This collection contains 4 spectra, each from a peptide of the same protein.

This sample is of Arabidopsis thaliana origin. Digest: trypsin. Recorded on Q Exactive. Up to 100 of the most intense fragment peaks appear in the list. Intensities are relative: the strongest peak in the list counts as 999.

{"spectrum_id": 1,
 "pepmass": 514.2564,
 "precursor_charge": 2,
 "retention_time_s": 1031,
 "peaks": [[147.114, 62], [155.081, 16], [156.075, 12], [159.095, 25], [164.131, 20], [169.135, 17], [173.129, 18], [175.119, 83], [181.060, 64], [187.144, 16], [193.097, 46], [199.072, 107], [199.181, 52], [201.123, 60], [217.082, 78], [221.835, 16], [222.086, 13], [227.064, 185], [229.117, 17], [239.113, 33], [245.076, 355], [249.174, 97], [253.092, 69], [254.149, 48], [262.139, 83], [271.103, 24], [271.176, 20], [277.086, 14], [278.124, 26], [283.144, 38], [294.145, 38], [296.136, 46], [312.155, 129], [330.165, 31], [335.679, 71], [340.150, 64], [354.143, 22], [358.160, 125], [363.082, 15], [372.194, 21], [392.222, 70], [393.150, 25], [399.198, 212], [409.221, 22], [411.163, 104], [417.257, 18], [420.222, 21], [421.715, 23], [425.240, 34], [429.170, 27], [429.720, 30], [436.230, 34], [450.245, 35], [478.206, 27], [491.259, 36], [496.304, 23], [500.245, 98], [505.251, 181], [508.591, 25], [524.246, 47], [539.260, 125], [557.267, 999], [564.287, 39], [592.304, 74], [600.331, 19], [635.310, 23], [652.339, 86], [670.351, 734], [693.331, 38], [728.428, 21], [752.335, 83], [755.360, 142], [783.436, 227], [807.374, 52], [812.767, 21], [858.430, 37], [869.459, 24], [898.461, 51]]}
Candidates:
1) EDILGTHDK (very strong, 99%)
Matched peaks: y(1) 147.11, int(DI-28) 201.12, a(2) 217.08, b(2)-18 227.06, int(DI) 229.12, int(TH) 239.11, b(2) 245.08, int(HD) 253.09, y(2) 262.14, int(GTH-18) 278.12, int(GTH) 296.14, a(3) 330.17, y(6)^2 335.68, b(3)-18 340.15, int(THD) 354.14, b(3) 358.16, y(7)^2 392.22, y(3) 399.20, int(LGTH) 409.22, int(GTHD) 411.16, y(4) 500.25, precursor-18^2 505.25, y(5)-18 539.26, y(5) 557.27, y(6)-18 652.34, y(6) 670.35, y(7) 783.44, y(8) 898.46

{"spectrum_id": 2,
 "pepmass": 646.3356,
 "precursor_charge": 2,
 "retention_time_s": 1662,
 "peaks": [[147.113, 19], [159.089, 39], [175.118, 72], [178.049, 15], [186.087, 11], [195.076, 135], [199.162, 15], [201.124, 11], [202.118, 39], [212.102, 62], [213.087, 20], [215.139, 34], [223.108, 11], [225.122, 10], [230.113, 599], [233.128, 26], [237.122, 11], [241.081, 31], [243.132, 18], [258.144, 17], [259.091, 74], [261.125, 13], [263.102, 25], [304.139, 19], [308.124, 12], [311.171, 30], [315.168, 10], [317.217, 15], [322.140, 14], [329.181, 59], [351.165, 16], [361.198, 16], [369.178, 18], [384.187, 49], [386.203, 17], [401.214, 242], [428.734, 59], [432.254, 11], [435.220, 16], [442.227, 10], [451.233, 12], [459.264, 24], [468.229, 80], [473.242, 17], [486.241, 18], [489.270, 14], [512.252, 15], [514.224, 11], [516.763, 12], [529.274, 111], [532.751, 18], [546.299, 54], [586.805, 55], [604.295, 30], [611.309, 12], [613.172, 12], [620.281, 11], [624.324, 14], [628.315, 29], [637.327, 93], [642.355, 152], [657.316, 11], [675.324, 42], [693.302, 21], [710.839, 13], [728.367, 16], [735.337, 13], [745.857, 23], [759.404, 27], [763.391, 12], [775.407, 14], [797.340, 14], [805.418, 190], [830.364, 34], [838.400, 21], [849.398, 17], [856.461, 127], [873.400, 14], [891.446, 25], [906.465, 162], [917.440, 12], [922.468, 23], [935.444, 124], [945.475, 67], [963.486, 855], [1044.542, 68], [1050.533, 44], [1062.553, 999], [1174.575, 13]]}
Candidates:
1) TQVGTYLQPER (very strong, 99%)
Matched peaks: y(1) 175.12, a(2) 202.12, b(2)-18 212.10, b(2)-17 213.09, b(2) 230.11, int(VGT) 258.14, b(3)-18 311.17, int(GTY) 322.14, b(3) 329.18, b(4)-17 369.18, y(3)-17 384.19, b(4) 386.20, y(3) 401.21, int(GTYL) 435.22, y(8)-18^2 473.24, y(4) 529.27, y(10)-18^2 586.81, precursor-18^2 637.33, y(5) 642.36, b(7) 763.39, y(6) 805.42, y(7) 906.47, y(8)-18 945.48, y(8) 963.49, y(9)-18 1044.54, y(9) 1062.55

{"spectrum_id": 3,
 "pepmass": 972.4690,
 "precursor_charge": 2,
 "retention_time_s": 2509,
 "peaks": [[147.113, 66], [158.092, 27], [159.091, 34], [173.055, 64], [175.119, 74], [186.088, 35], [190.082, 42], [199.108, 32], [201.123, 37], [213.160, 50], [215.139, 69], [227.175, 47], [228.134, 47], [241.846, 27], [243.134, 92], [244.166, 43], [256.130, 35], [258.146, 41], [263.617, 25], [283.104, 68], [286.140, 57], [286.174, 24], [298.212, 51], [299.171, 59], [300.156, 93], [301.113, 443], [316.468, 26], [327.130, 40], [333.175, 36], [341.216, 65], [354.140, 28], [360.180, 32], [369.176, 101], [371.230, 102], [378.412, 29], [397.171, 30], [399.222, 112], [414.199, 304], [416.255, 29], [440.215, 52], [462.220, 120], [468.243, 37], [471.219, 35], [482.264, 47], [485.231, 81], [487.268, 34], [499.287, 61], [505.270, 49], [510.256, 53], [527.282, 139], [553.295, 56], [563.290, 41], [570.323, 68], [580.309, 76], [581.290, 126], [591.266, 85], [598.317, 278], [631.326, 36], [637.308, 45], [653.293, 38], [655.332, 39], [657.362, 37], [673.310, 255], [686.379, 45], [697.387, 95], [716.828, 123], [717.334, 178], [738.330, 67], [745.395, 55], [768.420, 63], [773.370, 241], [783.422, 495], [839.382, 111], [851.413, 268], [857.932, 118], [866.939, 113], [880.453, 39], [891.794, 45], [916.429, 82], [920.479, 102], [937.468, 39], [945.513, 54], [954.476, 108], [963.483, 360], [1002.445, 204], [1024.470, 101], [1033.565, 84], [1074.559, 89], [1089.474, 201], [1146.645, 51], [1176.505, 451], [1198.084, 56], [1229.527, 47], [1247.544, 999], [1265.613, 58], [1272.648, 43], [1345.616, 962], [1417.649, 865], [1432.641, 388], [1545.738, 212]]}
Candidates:
1) DGQLLAVASSYTFEEGEK (very strong, 99%)
Matched peaks: y(1) 147.11, int(GQ-28) 158.09, b(2) 173.06, int(GQ) 186.09, int(LL) 227.18, y(2)-18 258.15, b(3)-18 283.10, int(LLA) 298.21, int(GQL) 299.17, b(3) 301.11, y(3) 333.18, b(4)-17 397.17, b(4) 414.20, y(4) 462.22, a(5) 499.29, b(5)-17 510.26, b(5) 527.28, a(6) 570.32, b(6)-18 580.31, b(6)-17 581.29, y(5) 591.27, b(6) 598.32, b(7) 697.39, y(6) 738.33, b(8) 768.42, y(7) 839.38, y(8) 1002.45, y(9) 1089.47, y(10) 1176.51, y(11)-18 1229.53, y(11) 1247.54, y(13) 1417.65

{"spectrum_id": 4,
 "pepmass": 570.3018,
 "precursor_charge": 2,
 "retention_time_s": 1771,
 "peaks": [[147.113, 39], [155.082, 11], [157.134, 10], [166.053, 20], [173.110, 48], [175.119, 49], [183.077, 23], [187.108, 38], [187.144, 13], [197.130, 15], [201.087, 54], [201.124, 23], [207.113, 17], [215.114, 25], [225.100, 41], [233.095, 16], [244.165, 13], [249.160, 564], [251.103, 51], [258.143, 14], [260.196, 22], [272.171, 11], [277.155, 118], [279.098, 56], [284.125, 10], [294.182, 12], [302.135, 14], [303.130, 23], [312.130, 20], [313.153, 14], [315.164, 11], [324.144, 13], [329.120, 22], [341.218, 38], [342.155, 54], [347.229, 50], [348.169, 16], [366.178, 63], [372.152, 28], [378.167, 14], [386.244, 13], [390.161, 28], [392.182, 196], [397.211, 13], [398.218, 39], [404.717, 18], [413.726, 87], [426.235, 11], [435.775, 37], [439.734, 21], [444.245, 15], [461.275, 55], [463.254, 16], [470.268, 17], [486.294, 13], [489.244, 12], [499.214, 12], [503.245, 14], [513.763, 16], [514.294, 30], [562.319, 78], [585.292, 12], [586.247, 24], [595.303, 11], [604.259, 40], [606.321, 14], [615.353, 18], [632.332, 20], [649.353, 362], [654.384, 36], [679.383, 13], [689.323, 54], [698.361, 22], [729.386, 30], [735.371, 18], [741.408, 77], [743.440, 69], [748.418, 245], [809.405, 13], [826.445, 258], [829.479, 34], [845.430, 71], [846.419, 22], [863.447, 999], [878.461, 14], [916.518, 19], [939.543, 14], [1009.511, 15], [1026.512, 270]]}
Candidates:
1) LYDVSTNSLK (very strong, 99%)
Matched peaks: y(1) 147.11, int(VS) 187.11, int(SL) 201.12, a(2) 249.16, int(YD-28) 251.10, y(2) 260.20, b(2) 277.16, int(YD) 279.10, int(DVS-18) 284.13, int(DVS) 302.14, int(STN) 303.13, int(NSL) 315.16, y(3) 347.23, int(YDV) 378.17, int(STNS) 390.16, b(3) 392.18, y(4)-17 444.25, y(4) 461.28, y(9)^2 513.76, y(5) 562.32, y(6) 649.35, y(7) 748.42, y(8)-18 845.43, y(8)-17 846.42, y(8) 863.45, y(9) 1026.51

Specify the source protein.
Mitotic checkpoint protein BUB3.1 (BUB3.1, Q9LJN8).

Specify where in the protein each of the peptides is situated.
LYDVSTNSLK (43-52), EDILGTHDK (91-99), TQVGTYLQPER (136-146), DGQLLAVASSYTFEEGEK (294-311).

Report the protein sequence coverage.
Sequence coverage is 14% (48 of 340 residues).